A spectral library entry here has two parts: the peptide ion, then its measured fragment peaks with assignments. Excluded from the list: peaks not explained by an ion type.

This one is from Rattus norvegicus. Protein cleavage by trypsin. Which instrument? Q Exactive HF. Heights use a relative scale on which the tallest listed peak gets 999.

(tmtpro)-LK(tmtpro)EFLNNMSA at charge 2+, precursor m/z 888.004
120.081; 66 <imm(F)> | 305.214; 113 <tag ion> | 418.298; 115 <b1> | 843.481; 84 <b9²⁺> | 979.643; 232 <b3> | 1098.716; 143 <a4> | 1126.711; 370 <b4> | 1211.801; 115 <a5>
1239.796; 292 <b5> | 1325.844; 69 <a6> | 1353.838; 477 <b6> | 1439.886; 204 <a7> | 1467.880; 999 <b7> | 1598.920; 220 <b8> | 1775.001; 350 <precursor>
Confidence in the match: confident

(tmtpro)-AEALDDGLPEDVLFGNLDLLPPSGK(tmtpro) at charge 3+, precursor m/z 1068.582
120.081; 45 <imm(F)> | 227.102; 25 <int. PE> | 342.129; 139 <int. PED> | 441.197; 63 <int. PEDV> | 451.320; 68 <y1> | 508.340; 39 <y2> | 554.282; 30 <int. PEDVL> | 576.330; 25 <b3>
595.373; 53 <y3> | 689.416; 39 <b4> | 692.425; 143 <y4> | 789.478; 999 <y5> | 804.443; 40 <b5> | 902.562; 40 <y6> | 919.467; 90 <b6> | 976.490; 124 <b7>
1061.579; 82 <a8> | 1071.565; 35 <b8-H2O> | 1089.574; 587 <b8> | 1315.671; 27 <b10> | 1430.698; 71 <b11> | 1529.764; 79 <b12> | 1642.852; 52 <b13> | 2074.059; 36 <b17>
Confidence in the match: confident